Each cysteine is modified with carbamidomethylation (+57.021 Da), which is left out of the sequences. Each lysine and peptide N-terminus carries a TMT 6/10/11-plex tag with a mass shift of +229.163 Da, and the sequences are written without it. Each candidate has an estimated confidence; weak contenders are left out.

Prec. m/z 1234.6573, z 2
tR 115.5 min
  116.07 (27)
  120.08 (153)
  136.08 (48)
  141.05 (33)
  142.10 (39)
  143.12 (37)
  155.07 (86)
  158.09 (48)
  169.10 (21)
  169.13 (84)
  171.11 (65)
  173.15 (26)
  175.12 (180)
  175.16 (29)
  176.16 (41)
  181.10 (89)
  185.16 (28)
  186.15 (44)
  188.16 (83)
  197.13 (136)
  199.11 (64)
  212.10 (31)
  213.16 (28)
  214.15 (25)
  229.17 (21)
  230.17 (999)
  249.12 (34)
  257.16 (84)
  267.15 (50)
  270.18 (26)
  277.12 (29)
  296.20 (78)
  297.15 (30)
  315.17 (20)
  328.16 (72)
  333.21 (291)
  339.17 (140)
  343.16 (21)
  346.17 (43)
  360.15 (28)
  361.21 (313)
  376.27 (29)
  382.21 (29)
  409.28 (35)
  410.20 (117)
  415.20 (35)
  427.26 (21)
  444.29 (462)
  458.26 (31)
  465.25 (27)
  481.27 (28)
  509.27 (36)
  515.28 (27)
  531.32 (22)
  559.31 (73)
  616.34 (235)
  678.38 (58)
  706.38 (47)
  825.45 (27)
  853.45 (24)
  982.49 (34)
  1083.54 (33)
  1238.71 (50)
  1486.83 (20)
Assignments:
ion	m/z
cleaved tag	230.17
y4+	444.29
b1+	361.21
a1+	333.21
y6+	616.34
y1+	175.12
imm(F)	120.08
internal PV	197.13
internal PT-H2O	181.10
internal PV-CO	169.13
y2-NH3+	257.16
internal PVV	296.20
b3+	559.31
internal PTF-H2O	328.16
internal GI	171.11
internal PT	199.11
a4+	678.38
y12+	1238.71
y1-NH3+	158.09
b4+	706.38
internal PTF	346.17
internal GI-CO	143.12
internal PVVL	409.28
b6+	982.49
internal TF	249.12
b7+	1083.54
b2+	458.26
internal FE	277.12
internal VL-CO	185.16
internal VL	213.16
a5+	825.45
internal GIV	270.18
b5+	853.45
a3+	531.32
y4-NH3+	427.26
internal GDGI	343.16
y14+	1486.83
Putative IDs:
1. MPTFFETFPVVLVDGDGIVR (prob. 99%)
Modifications: only the fixed ones; Elemental formula: C113[13C]4H179N24[15N]O31S; Theoretical neutral mass: 2467.3024 Da; Precursor error: -1.0 ppm; Matched intensity: 78%; Bond coverage: 11 of 19; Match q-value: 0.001; Residues whose order the peaks leave open: P9-D14, G15-D16, G17-V19

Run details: The digestion used trypsin. These are HCD spectra acquired on Q Exactive.